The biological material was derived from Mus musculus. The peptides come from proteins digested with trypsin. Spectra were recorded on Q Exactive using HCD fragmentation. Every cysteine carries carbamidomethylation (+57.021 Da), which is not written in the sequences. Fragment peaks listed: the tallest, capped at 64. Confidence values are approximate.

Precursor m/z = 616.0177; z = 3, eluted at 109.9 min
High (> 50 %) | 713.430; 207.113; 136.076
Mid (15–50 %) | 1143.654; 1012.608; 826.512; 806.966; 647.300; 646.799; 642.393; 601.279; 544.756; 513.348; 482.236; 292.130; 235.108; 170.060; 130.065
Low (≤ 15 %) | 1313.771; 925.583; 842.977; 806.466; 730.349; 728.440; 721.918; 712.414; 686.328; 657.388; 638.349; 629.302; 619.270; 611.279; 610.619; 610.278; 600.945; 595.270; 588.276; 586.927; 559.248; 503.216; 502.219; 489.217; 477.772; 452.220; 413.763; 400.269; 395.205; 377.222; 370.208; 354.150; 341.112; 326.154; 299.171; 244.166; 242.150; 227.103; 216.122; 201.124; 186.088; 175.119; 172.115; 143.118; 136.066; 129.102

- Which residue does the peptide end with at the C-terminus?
  That is lysine (K).

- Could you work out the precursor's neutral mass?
  The expression (m/z − 1.00728) × 3 evaluates to 1845.031 Da.

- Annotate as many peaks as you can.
  244.166,y2
400.269,y3
513.348,y4
642.393,y5
713.430,y6
826.512,y7
413.763,y7++
925.583,y8
1012.608,y9
1143.654,y10
1313.771,y12
657.388,y12++
806.466,y15++
235.108,b2
292.130,b3
129.102,y1-H2O
712.414,y13-H2O++
207.113,a2
186.088,QG internal
242.150,LQ internal
299.171,GLQ internal
370.208,AGLQ internal
136.076,Imm-Y
806.966,y15++ M+1

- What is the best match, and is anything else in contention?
  YAGLQGLMSVLAEIRPK
Reliability: secure, 99%
Runners-up: -

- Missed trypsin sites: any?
  Zero.